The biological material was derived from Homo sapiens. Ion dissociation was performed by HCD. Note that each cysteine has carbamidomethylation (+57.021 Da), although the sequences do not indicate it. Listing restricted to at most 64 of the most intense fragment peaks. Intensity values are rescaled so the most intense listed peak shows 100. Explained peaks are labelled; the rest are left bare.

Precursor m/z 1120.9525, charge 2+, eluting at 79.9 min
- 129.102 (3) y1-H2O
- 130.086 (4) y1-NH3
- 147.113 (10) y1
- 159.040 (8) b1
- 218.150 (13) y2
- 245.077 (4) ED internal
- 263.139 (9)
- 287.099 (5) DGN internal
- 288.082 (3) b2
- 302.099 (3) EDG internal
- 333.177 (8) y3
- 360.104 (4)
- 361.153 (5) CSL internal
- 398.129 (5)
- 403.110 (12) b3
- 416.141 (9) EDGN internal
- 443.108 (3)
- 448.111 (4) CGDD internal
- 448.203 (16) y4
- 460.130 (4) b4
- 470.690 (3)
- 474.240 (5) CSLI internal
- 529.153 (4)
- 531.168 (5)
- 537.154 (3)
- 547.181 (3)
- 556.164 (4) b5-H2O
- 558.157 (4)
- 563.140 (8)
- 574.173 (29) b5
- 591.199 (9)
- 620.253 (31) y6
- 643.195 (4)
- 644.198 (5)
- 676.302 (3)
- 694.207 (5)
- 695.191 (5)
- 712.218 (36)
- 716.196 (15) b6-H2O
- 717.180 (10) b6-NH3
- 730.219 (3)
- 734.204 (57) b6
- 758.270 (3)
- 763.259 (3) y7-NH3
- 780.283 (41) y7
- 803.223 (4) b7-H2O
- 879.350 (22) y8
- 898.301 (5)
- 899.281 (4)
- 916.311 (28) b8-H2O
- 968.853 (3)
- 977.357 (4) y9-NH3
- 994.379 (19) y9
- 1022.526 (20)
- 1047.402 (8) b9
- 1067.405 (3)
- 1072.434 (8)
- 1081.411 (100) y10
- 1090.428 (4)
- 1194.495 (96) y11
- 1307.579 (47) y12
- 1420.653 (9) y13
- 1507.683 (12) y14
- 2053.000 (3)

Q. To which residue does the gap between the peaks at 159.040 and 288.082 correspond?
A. With a residue mass of 129.043, glutamate (E) matches the gap of 129.042.

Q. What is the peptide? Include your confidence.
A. [+43.0058]-DEDGNCSLIISDVCGDDDAK
Reliability: 99%

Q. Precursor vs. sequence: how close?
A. The m/z calculates to 1120.9495, so the error is +2.6 ppm.

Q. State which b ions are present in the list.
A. b1, b2, b3, b4, b5, b6 and b9.